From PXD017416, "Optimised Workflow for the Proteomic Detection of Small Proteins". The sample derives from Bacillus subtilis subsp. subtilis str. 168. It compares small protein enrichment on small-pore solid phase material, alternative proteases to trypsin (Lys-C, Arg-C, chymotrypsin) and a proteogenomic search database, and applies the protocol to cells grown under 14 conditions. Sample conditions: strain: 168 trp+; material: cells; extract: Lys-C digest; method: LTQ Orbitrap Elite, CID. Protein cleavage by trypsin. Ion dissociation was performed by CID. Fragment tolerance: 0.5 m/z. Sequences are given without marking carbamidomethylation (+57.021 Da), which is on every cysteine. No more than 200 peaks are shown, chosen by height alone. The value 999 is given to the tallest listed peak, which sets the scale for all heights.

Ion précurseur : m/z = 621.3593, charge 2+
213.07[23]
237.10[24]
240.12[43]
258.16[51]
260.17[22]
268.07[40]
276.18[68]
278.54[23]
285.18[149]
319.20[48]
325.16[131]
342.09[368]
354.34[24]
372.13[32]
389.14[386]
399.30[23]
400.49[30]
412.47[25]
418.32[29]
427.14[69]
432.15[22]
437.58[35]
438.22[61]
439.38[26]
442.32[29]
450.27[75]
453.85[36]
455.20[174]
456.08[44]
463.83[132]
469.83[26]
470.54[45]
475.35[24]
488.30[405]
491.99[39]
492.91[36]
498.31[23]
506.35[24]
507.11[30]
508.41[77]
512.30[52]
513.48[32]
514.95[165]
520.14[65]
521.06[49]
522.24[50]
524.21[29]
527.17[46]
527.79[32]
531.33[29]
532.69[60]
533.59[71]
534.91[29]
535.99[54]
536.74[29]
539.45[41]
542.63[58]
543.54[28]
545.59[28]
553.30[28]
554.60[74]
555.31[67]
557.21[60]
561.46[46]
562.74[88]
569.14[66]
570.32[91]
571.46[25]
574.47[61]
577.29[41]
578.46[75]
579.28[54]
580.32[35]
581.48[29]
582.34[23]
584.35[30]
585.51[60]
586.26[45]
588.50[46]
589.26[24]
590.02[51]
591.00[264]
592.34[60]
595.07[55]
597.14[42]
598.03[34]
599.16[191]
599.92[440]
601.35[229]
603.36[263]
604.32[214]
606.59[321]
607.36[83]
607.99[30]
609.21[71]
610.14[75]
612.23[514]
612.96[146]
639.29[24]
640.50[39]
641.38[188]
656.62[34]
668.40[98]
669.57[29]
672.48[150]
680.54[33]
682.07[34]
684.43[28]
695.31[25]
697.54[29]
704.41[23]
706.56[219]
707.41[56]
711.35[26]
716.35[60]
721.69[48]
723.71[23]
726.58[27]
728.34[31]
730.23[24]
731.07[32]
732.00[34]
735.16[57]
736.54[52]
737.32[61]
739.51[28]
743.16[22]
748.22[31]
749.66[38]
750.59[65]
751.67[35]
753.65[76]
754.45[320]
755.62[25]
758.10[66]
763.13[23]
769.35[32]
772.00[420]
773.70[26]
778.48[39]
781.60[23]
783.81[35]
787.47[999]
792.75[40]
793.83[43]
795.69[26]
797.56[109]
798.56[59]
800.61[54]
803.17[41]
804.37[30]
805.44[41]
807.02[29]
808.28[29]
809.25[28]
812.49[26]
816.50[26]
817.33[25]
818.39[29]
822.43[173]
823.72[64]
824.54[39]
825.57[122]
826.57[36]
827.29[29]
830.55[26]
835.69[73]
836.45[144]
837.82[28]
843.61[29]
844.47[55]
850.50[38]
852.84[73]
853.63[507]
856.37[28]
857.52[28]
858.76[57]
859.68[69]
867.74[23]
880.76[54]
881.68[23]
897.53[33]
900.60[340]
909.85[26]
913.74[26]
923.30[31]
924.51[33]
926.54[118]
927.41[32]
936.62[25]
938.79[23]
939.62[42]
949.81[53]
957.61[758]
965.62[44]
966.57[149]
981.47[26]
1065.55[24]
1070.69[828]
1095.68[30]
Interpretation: [+43.0058]-QIGIDALVIEK
ID confidence: 90%
PTMs: carbamylation on the N-terminus
Formula: C55H96N14O18
Theoretical neutral mass: 1240.7027 Da
Error: +1.1 ppm
From protein: Bacilliredoxin reductase Bdr (bdr, P50736)
Residues: 24-34
Taxon: Bacillus subtilis
Peak annotations:
276.18: y2 +EK
389.14: y3 +I
488.30: y4 +V
601.35: y5 +L
672.48: y6 +A
787.47: y7 +D
900.60: y8 +I
957.61: y9 +G
1070.69: y10 +I
285.18: b2 +[+43.0058]-QI
342.09: b3 +G
455.20: b4 +I
570.32: b5 +D
641.38: b6 +A
754.45: b7 +L
853.63: b8 +V
966.57: b9 +I
1095.68: b10 +E
325.16: b3-NH3
438.22: b4-NH3
553.30: b5-NH3
836.45: b8-NH3
612.23: precursor-H2O(2+)
456.08: b4+i
571.46: b5+i
755.62: b7+i